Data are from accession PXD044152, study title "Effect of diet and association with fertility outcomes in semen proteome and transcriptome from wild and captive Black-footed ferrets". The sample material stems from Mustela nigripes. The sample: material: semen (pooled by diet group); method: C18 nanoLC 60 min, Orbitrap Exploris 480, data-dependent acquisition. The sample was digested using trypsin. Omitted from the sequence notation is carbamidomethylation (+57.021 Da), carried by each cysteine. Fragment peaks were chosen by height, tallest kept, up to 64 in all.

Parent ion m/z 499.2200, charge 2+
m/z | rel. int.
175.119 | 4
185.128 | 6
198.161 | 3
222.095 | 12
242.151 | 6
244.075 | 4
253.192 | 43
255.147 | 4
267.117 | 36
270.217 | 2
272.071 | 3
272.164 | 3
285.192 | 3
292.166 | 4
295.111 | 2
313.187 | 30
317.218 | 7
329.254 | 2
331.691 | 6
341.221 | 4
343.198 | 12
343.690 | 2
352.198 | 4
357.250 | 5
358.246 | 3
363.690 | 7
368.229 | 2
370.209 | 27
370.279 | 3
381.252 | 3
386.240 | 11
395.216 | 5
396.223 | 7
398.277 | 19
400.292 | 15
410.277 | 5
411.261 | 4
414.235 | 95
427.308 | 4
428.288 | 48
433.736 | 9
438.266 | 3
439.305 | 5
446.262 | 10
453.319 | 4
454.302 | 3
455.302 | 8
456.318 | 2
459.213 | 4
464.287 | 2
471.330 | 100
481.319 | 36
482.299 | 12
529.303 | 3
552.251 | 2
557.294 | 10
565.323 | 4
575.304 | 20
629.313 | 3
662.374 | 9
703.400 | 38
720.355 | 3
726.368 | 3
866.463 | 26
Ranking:
1) (pyro)-QCPGIHM(ox)R 0.90
Modified residues: cyclisation to pyroglutamate on the N-terminus and oxidation on M7 | Formula: C40H64N14O12S2 | Precursor mass error: -1.5 ppm | Explained intensity: 7% | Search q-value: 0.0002 | Protein: Sperm acrosome associated 4 (SPACA4, M3Z6M6) | Location: 33-40 | Neutral mass: 996.425 Da
Annotated peaks:
y1	175.119
a2	244.075
b2	272.071
y6-CH4SO^2	331.691
y6^2	363.690
y3-CH4SO	395.216
y3	459.213
y5-CH4SO	565.323
y5	629.313
y6-CH4SO	662.374
y6	726.368